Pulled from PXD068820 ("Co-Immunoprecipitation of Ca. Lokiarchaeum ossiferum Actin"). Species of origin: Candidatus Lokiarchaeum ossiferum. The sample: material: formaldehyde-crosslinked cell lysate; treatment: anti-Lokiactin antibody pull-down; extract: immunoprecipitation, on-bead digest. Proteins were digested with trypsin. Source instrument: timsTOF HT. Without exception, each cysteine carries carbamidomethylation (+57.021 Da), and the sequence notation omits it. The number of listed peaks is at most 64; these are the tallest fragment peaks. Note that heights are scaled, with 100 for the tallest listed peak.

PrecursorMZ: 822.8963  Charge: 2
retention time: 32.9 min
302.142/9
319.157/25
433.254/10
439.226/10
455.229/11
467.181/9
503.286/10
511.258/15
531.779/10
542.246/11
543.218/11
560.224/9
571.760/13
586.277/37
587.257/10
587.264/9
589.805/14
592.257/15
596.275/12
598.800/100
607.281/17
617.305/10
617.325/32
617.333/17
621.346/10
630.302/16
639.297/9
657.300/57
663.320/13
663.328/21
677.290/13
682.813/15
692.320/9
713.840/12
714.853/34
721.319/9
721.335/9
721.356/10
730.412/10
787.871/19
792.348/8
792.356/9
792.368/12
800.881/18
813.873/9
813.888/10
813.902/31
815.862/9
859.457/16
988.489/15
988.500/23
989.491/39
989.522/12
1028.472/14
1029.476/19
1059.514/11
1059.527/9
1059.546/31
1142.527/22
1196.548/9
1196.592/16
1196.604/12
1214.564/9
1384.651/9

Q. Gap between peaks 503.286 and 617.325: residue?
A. Here the gap is 114.039, a match for asparagine (N) with its residue mass of 114.043.

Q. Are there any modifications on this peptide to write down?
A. Modifications to report: none.

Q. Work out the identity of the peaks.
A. y3 +GDK (319.16), y5 +AL (503.29), y6 +N (617.33), y7 +I (730.41), y8 +E (859.46), y9 +E (988.49), y10 +A (1059.53), y11 +H (1196.59), y11²⁺ (598.80), y12²⁺ +E (663.32), y13²⁺ +T (713.84), b6 (657.30), b9 +EEI (1028.47), b10 +N (1142.53), b10²⁺ (571.76), b11²⁺ +A (607.28), b13²⁺ +LG (692.32), y11-H2O²⁺ (589.81), b6-H2O (639.30), precursor-H2O²⁺ (813.89)

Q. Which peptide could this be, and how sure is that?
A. AFTEHAEEINALGDK
Certainty: 0.99
Other candidates: none

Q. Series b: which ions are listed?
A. b6, b9, b10, b11 and b13.